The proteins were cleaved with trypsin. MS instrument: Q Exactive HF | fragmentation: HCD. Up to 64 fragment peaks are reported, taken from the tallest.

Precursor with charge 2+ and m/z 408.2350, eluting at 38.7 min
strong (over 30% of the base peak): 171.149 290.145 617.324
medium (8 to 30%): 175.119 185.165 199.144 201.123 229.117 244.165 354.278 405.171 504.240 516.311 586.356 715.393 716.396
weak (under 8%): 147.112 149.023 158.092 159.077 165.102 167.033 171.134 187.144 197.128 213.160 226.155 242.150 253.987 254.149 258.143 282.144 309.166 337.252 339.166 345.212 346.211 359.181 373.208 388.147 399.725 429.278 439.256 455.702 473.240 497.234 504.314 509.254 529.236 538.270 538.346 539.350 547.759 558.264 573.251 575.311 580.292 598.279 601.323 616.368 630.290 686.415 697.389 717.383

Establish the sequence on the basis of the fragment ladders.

The precursor sits at m/z 408.2350 with charge 2+, so the neutral mass is 814.455 Da.

y ladder, read from the C-terminal end, beginning with water plus a proton (19.018):
y1 175.119: +156.101 = R
y2 290.145: +115.026 = D
y3 405.171: +115.026 = D
y4 504.240: +99.069 = V
y5 617.324: +113.084 = L/I
y6 716.396: +99.072 = V
How far from the last y ion to MH+? 99.07 = V

VVIVDDR is the matched peptide, and its calculated mass is 814.455 Da. The mass differences alone cannot distinguish L from I.

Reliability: 99%
Labelled peaks:
158.092,y1-NH3
171.149,a2
175.119,y1
185.165,internal VI-CO
199.144,b2
213.160,internal VI
290.145,y2
309.166,y5^2+
388.147,y3-NH3
399.725,p-NH3^2+
405.171,y3
504.240,y4
617.324,y5
716.396,y6